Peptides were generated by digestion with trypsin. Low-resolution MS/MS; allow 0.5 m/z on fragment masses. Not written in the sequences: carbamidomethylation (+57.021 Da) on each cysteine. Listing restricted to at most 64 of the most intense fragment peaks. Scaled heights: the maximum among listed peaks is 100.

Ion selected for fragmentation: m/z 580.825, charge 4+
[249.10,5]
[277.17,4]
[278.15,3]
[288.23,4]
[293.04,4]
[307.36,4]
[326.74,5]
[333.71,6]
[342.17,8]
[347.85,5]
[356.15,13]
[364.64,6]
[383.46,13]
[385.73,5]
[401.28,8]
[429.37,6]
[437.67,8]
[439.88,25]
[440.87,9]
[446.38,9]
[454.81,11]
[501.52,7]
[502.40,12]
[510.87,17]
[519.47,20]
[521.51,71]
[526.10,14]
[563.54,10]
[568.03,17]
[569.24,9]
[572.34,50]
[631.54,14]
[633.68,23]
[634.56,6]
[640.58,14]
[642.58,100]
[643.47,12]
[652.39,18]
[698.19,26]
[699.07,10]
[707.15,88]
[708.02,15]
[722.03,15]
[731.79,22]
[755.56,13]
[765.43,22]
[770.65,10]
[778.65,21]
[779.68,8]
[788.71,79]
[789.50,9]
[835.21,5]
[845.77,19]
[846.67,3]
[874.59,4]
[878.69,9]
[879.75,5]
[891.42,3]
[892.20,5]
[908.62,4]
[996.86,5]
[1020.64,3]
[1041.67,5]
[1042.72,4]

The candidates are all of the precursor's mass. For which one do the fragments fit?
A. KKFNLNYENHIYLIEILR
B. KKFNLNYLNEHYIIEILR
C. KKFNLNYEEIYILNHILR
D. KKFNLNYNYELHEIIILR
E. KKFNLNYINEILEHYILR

Option: C; peptide: KKFNLNYEEIYILNHILR. How many b and y ions match? 16 for A, 16 for B, 30 for C, 14 for D and 17 for E.

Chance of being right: 99%
Interpreted peaks:
288.23 → y2
326.74 → y5++
401.28 → y3
439.88 → y7++
454.81 → b7++
519.47 → b8++ or b12+++
521.51 → y8++
526.10 → y12+++
631.54 → b5 or b10-H2O++
640.58 → b10++
642.58 → y10++
652.39 → y5
707.15 → y11++
722.03 → b11++
731.79 → y17+++
765.43 → y6
778.65 → b12++
788.71 → y12++
835.21 → b13++
845.77 → y13++
878.69 → y7
879.75 → y7 isotope
891.42 → b7-NH3
892.20 → b14++
908.62 → b7
1041.67 → y8
1042.72 → y8 isotope